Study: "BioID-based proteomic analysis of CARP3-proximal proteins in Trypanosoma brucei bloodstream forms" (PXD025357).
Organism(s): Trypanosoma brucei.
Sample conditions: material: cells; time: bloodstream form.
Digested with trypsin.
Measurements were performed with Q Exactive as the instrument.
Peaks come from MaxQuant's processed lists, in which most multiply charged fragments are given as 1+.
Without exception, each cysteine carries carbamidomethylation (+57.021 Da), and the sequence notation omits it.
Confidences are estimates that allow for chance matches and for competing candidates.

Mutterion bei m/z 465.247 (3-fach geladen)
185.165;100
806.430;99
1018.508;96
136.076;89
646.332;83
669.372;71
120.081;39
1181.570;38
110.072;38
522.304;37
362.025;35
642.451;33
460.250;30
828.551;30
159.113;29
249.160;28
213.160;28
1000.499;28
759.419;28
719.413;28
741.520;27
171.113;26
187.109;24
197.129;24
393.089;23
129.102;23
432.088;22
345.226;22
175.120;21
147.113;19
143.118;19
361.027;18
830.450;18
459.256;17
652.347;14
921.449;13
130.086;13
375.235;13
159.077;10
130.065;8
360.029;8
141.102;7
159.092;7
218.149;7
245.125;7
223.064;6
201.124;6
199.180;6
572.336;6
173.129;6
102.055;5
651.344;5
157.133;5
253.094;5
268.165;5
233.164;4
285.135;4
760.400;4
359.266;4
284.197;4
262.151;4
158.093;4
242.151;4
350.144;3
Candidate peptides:
- VLYPDHFFLSR [99%]
Molecular formula: C68H96N16O16
Share of listed intensity explained: 51%
Cleavages seen: 9 of 10
Source protein: Serine/threonine-protein phosphatase T (PPT1, Q388N2)
Residues: 266-276
Species: Trypanosoma brucei
Measured neutral mass: 1392.719 Da
Fragment annotation:
185.165;100 (a2)
806.430;99 (y6)
1018.508;96 (y8)
136.076;89 (imm Y)
646.332;83 (?)
669.372;71 (y5)
120.081;39 (imm F)
1181.570;38 (y9)
110.072;38 (imm H)
522.304;37 (y4)
362.025;35 (?)
642.451;33 (?)
460.250;30 (?)
828.551;30 (?)
159.113;29 (?)
249.160;28 (?)
213.160;28 (b2)
1000.499;28 (y8-H2O)
759.419;28 (?)
719.413;28 (?)
741.520;27 (?)
171.113;26 (?)
187.109;24 (?)
197.129;24 (?)
393.089;23 (?)
129.102;23 (?)
432.088;22 (?)
345.226;22 (?)
175.120;21 (y1)
147.113;19 (?)
143.118;19 (?)
361.027;18 (?)
830.450;18 (?)
459.256;17 (?)
652.347;14 (y5-NH3)
921.449;13 (y7)
130.086;13 (?)
375.235;13 (y3)
159.077;10 (?)
130.065;8 (?)
360.029;8 (?)
141.102;7 (?)
159.092;7 (?)
218.149;7 (?)
245.125;7 (y2-NH3)
223.064;6 (?)
201.124;6 (internal-LS)
199.180;6 (?)
572.336;6 (?)
173.129;6 (internal-LS-CO)
102.055;5 (?)
651.344;5 (?)
157.133;5 (?)
253.094;5 (internal-DH)
268.165;5 (?)
233.164;4 (?)
285.135;4 (internal-HF)
760.400;4 (?)
359.266;4 (?)
284.197;4 (?)
262.151;4 (y2)
158.093;4 (y1-NH3)
242.151;4 (?)
350.144;3 (internal-PDH)